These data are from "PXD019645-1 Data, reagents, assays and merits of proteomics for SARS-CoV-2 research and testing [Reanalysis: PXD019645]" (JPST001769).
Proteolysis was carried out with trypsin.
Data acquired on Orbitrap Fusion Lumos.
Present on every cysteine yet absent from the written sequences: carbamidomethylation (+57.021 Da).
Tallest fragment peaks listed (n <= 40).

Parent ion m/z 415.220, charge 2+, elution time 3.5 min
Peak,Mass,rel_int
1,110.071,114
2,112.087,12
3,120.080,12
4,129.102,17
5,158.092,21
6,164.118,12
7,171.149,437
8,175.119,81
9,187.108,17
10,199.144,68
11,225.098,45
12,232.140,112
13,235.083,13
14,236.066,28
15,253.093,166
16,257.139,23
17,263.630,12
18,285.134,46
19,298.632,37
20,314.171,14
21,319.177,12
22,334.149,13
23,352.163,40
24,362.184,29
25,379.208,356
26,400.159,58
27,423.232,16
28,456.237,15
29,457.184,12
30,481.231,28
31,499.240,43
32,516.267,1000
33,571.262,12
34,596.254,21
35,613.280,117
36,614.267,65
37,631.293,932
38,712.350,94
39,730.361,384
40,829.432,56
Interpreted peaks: 175.119 [y1] | 232.140 [y2] | 379.208 [y3] | 516.267 [y4] | 631.293 [y5] | 730.361 [y6] | 199.144 [b2] | 314.171 [b3] | 158.092 [y1-NH3] | 362.184 [y3-NH3] | 499.240 [y4-NH3] | 613.280 [y5-H2O] | 614.267 [y5-NH3] | 712.350 [y6-H2O] | 171.149 [a2] | 829.432 [precursor] | 225.098 [int(DH-CO)] | 253.093 [int(DH)] | 257.139 [int(HF-CO)] | 285.134 [int(HF)] | 352.163 [int(VDH)] | 400.159 [int(DHF)] | 457.184 [int(DHFG)] | 110.071 [H immonium] | 112.087 [R-NH3 immonium] | 120.080 [F immonium]
Call: VVDHFGR
P(correct): 0.99
Not ruled out: none in contention
PTMs: none | Chemical formula: C37H56N12O10 | Theoretical neutral mass: 828.4242 Da | Explained intensity: 94% | Bonds covered: 6 of 6 | Neutral mass: 828.425 Da | Residues the ladder does not order: none